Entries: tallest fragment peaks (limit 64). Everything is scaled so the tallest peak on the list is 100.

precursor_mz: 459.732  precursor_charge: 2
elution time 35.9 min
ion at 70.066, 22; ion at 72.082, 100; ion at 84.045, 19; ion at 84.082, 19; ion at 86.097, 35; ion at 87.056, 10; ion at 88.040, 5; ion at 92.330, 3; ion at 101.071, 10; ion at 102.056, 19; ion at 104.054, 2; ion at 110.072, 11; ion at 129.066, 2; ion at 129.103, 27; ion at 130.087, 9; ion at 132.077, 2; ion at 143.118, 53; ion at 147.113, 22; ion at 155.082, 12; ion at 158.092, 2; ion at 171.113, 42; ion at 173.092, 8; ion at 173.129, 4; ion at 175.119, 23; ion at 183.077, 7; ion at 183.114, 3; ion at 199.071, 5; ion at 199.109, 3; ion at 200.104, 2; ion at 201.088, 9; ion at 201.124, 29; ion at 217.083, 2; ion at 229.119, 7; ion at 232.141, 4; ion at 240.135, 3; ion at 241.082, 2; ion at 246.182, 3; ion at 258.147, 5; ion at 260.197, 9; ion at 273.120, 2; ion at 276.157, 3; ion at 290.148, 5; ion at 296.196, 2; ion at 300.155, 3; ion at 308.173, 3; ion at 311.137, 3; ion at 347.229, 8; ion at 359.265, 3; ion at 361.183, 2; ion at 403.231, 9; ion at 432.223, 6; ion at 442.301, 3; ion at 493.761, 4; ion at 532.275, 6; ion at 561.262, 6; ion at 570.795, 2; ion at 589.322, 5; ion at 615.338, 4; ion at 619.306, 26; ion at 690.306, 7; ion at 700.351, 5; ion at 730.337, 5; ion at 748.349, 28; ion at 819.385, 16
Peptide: EKEELDR
Confidence in the match: 0.80
Precursor neutral mass: 917.449 Da
Fragment assignments: 175.119 [y1] | 290.148 [y2] | 403.231 [y3] | 532.275 [y4] | 258.147 [b2] | 158.092 [y1-NH3] | 273.120 [y2-NH3] | 240.135 [b2-H2O] | 102.056 [a1] | 84.045 [imm. E-H2O] | 84.082 [imm. K-NH3] | 86.097 [imm. L/I] | 88.040 [imm. D]

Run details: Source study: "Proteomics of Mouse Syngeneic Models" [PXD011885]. The sample material stems from Mus musculus. The sample: strain: RENCA; tumor type: renal cancer; extract: membrane-enriched fraction. Proteins were subjected to digestion with trypsin. Instrument used: Q Exactive. Fragmentation used: HCD.